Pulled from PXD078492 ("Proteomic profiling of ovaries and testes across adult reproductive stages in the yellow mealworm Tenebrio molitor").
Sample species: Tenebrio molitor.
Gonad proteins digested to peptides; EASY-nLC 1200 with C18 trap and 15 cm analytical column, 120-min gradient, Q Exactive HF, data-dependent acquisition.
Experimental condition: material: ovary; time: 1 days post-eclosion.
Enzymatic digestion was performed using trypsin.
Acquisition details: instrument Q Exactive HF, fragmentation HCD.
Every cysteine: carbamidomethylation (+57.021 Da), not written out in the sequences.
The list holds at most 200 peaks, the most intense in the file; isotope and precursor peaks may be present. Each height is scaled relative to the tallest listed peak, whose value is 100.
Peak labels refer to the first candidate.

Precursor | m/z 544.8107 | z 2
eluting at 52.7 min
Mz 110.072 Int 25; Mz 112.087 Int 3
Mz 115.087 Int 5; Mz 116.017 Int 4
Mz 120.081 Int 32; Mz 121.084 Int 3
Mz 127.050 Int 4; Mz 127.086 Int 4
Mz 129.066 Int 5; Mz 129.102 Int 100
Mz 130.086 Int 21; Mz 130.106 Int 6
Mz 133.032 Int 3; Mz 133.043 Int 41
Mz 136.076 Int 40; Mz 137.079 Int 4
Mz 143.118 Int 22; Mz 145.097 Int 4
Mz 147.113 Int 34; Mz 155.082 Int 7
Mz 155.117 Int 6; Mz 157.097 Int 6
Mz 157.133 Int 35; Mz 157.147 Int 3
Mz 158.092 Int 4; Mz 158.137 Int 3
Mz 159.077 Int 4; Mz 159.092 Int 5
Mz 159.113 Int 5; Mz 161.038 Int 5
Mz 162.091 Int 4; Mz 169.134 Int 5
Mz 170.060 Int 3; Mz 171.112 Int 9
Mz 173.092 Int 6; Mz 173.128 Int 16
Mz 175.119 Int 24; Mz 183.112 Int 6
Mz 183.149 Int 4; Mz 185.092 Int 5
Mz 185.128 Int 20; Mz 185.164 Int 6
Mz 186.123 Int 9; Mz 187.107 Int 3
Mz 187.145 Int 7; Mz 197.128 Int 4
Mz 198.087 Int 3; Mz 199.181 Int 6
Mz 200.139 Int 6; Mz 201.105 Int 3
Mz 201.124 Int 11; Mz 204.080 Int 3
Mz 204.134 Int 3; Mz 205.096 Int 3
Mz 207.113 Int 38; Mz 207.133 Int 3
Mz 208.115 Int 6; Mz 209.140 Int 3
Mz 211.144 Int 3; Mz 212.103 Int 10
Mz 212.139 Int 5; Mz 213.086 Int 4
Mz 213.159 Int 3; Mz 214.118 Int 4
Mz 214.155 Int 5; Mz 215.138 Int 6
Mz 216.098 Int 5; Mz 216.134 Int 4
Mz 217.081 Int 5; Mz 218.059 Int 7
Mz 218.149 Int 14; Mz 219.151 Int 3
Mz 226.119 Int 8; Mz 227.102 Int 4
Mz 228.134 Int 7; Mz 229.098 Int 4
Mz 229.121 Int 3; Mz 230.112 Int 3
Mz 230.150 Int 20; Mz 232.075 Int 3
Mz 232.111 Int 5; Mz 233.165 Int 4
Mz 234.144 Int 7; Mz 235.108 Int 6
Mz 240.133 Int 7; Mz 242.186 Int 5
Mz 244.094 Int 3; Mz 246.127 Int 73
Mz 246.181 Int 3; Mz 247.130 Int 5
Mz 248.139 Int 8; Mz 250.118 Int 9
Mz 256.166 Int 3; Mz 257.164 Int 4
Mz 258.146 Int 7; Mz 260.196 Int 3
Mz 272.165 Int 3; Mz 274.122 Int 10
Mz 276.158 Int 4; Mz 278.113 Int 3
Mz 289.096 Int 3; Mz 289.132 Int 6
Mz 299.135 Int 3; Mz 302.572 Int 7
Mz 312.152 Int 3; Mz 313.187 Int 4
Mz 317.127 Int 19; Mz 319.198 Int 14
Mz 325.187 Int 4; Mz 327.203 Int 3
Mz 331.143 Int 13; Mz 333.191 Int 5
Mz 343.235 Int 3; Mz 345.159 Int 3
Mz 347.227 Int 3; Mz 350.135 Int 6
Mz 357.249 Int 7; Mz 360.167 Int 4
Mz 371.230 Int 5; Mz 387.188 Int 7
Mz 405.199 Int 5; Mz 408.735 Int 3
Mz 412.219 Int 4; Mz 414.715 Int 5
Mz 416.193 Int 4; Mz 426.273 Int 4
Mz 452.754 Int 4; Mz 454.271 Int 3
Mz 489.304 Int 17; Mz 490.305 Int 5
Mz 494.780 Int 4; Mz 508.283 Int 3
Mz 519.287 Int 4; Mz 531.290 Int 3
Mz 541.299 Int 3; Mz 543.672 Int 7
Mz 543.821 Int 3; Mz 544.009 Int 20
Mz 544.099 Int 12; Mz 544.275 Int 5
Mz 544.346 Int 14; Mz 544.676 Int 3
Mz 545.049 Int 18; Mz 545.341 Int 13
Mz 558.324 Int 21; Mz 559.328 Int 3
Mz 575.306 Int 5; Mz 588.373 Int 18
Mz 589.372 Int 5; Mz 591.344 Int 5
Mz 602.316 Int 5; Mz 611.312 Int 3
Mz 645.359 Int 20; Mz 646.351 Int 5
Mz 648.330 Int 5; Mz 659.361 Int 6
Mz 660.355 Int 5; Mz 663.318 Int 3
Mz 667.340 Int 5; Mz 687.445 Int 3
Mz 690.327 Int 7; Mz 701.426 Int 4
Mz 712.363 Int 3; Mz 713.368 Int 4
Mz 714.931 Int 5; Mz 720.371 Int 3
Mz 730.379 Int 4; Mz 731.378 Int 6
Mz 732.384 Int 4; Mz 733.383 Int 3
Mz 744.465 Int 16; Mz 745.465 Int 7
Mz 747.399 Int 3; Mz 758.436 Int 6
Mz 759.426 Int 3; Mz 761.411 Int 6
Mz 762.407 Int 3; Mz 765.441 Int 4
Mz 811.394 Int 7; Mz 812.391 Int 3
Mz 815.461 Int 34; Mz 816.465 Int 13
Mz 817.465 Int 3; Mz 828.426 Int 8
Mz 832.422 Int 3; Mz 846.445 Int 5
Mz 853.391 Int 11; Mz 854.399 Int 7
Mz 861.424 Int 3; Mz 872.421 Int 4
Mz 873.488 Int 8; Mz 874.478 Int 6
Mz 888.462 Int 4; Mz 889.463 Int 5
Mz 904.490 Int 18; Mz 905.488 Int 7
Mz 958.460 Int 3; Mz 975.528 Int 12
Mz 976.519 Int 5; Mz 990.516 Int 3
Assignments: 133.04: C(cam) immonium; 157.13: a2; 158.14: a2 M+1; 185.13: b2; 200.14: y2-H2O; 201.12: y2-NH3; 218.15: y2; 219.15: y2 M+1; 319.20: y3; 345.16: b3; 452.75: y9(2+); 489.30: y5; 490.31: y5 M+1; 588.37: y6; 589.37: y6 M+1; 687.45: y7; 744.47: y8; 745.47: y8 M+1; 904.49: y9; 905.49: y9 M+1; 975.53: y10
Hits:
* LACGVVGITKA [90%]
Formula: C47H85N13O14S
Matched intensity: 16%
Backbone bonds with an ion: 8 of 10
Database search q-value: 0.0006
Measured neutral mass: 1087.607 Da
Residues the ladder does not order: G7-I8, K10-A11